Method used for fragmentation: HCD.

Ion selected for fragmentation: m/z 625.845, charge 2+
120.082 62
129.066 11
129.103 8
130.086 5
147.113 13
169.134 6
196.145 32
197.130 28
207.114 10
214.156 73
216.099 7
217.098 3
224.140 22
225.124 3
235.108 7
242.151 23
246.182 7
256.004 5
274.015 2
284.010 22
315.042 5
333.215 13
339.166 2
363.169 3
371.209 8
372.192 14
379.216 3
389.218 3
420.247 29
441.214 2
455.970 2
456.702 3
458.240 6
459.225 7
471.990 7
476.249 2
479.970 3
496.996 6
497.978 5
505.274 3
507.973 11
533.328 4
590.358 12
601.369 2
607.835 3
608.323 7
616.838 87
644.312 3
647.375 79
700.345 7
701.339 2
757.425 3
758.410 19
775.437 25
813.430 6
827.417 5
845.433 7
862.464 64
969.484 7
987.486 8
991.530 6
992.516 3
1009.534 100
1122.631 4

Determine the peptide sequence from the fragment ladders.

Charge 2+ and m/z 625.845 put the neutral mass of the precursor at 1249.675 Da.

y ions in order from the C-terminus, measured from water plus a proton (19.018):
y1 147.113: +128.095 = K
y2 246.182: +99.069 = V
y3 333.215: +87.033 = S
y4 420.247: +87.032 = S
y5 533.328: +113.081 = L/I
y6 590.358: +57.030 = G
y7 647.375: +57.017 = G
y8 775.437: +128.062 = Q
y9 862.464: +87.027 = S
y10 1009.534: +147.070 = F
y11 1122.631: +113.097 = L/I
The last y ion falls 128.05 short of MH+, which corresponds to Q

b series, read from the N-terminus, starting from a proton (1.007):
b2 242.151: +241.144 = perhaps L/I + Q (order unknown)
b3 389.218: +147.067 = F
b4 476.249: +87.031 = S

The assignment is QIFSQGGISSVK, and calculation gives its mass as 1249.667 Da. Telling L from I takes more than these masses.

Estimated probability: 99%
Fragment ions: 1009.534 (y10) | 616.838 (prec-H2O++) | 647.375 (y7) | 214.156 (a2) | 862.464 (y9) | 120.082 (imm(F)) | 420.247 (y4) | 775.437 (y8) | 242.151 (b2) | 224.140 (b2-H2O) | 758.410 (y8-NH3) | 372.192 (b3-NH3) | 333.215 (y3) | 147.113 (y1) | 590.358 (y6) | 207.114 (int. FS-CO) | 129.103 (y1-H2O) | 371.209 (b3-H2O) | 987.486 (b10-H2O) | 216.099 (int. SQ) | 235.108 (int. FS) | 246.182 (y2) | 700.345 (b7-H2O) | 845.433 (y9-NH3) | 459.225 (b4-NH3) | 813.430 (b8-H2O) | 991.530 (y10-H2O) | 458.240 (b4-H2O) | 130.086 (y1-NH3) | 1122.631 (y11) | 533.328 (y5) | 225.124 (b2-NH3) | 644.312 (b6-NH3) | 379.216 (y8-H2O++) | 217.098 (int. FS-H2O) | 363.169 (int. FSQ) | 757.425 (y8-H2O) | 505.274 (y10++) | 389.218 (b3) | 992.516 (y10-NH3) | 701.339 (b7-NH3) | 476.249 (b4)